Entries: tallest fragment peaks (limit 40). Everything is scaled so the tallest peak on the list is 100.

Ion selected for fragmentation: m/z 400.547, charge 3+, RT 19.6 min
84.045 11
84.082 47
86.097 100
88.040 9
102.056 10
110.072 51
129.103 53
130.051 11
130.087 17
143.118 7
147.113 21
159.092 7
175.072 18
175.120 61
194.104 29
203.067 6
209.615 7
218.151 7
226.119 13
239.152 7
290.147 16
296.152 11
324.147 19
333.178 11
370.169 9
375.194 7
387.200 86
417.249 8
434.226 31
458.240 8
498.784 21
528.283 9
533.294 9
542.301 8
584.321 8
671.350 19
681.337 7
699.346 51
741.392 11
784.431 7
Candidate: HWTNKVTGEK, probability 99%
Bond coverage: 5 of 9; Neutral mass: 1198.619 Da; Order taken from the database: H1-W2, T3-K5, G8-E9
Annotation:
* 84.045 = immonium E-H2O
* 84.082 = immonium K-NH3
* 102.056 = immonium E
* 110.072 = immonium H
* 129.103 = y(1)-H2O
* 130.087 = y(1)-NH3
* 147.113 = y(1)
* 159.092 = immonium W
* 296.152 = a(2)
* 324.147 = b(2)
* 333.178 = y(3)
* 375.194 = b(6)-NH3²⁺
* 434.226 = y(4)
* 533.294 = y(5)

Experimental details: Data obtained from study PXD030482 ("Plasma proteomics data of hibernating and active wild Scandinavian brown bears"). Organism of origin: Ursus arctos arctos. Recorded for this sample: material: blood plasma (EDTA); extract: 50K MWCO filter permeate. enzyme=trypsin. Note that the data were acquired on Q Exactive HF with HCD fragmentation.